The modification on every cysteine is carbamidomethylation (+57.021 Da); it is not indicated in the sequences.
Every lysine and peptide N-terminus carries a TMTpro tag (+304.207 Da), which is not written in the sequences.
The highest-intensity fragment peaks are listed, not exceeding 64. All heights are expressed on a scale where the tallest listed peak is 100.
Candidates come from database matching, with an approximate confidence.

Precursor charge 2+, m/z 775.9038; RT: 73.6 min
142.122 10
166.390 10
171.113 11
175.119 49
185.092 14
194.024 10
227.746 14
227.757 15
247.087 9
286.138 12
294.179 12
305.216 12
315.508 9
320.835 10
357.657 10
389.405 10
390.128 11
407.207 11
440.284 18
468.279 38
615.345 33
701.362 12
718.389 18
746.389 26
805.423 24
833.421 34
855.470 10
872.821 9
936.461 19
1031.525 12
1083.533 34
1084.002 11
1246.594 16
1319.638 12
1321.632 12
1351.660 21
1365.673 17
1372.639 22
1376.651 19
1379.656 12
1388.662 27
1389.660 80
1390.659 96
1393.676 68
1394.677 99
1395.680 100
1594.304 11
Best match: YFMSPTLTMR
Confidence in the match: 0.99
Mods: only the fixed ones | Calculated monoisotopic mass: 1549.7957 Da | Mass error: -1.7 ppm | Share of listed intensity explained: 31% | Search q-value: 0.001 | From protein: Ubiquitin carboxyl-terminal hydrolase 34 (USP34, Q70CQ2) | Location: 321-330 | Organism: Homo sapiens | Measured neutral mass: 1549.793 Da | Residues the ladder does not order: P5-T6, T8-M9
Peak assignments:
142.122 10 ?
166.390 10 ?
171.113 11 ?
175.119 49 y1
185.092 14 ?
194.024 10 ?
227.746 14 ?
227.757 15 ?
247.087 9 ?
286.138 12 SPT internal
294.179 12 ?
305.216 12 whole tag
315.508 9 ?
320.835 10 ?
357.657 10 ?
389.405 10 ?
390.128 11 ?
407.207 11 y3
440.284 18 a1
468.279 38 b1
615.345 33 b2
701.362 12 y6-17
718.389 18 y6
746.389 26 b3
805.423 24 y7
833.421 34 b4
855.470 10 ?
872.821 9 ?
936.461 19 y8
1031.525 12 b6
1083.533 34 y9
1084.002 11 ?
1246.594 16 ?
1319.638 12 ?
1321.632 12 ?
1351.660 21 ?
1365.673 17 ?
1372.639 22 ?
1376.651 19 ?
1379.656 12 ?
1388.662 27 ?
1389.660 80 ?
1390.659 96 ?
1393.676 68 ?
1394.677 99 ?
1395.680 100 ?
1594.304 11 ?

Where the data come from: The sample is from Homo sapiens. Digestion protease: trypsin. Fragmentation | HCD.